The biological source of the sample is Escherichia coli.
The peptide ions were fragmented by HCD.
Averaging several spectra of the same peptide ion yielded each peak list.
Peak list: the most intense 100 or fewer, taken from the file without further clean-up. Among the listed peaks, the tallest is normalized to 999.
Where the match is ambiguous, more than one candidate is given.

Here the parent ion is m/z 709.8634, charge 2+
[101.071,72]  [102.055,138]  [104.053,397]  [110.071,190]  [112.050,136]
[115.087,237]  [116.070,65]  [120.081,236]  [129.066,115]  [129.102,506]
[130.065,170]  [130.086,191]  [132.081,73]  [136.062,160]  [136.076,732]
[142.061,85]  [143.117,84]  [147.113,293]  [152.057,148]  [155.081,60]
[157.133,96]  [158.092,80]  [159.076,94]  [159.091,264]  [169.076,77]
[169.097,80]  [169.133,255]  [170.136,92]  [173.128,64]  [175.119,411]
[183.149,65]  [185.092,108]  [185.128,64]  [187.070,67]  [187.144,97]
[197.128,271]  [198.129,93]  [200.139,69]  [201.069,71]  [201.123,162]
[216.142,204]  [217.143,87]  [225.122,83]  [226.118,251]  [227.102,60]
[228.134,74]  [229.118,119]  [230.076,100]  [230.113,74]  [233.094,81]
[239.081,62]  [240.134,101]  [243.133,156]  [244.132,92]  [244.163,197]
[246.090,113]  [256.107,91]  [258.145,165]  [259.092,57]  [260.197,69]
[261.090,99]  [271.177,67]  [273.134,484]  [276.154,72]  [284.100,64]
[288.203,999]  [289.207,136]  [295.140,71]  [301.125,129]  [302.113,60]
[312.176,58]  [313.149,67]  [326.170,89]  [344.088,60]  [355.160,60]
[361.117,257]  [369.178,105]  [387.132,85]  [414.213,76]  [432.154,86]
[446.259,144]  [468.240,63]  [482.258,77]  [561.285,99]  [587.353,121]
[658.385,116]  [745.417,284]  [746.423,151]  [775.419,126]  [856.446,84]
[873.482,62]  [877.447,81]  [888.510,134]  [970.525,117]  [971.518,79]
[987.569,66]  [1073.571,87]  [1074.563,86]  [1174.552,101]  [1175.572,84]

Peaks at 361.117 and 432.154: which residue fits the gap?
The spacing comes out at 71.037. That corresponds to alanine (A), residue mass 71.037.

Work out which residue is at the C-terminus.
K = lysine.

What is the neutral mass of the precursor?
M = (m/z − 1.00728) × 2 = 1417.712 Da.

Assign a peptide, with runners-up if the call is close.
1. MNDAVITLN(deam)GLEK, 99%

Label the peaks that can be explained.
y1 +K 147.113, y2 +E 276.154, y4 +GL 446.259, y5 +N(deam) 561.285, y7 +TL 775.419, y8 +I 888.510, y9 +V 987.569, b2 +MN 246.090, b3 +D 361.117, b4 +A 432.154, y1-H2O 129.102, y1-NH3 130.086, y2-H2O 258.145, b3-NH3 344.088, Imm-E 102.055, Imm-M 104.053

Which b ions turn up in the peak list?
b2, b3 and b4.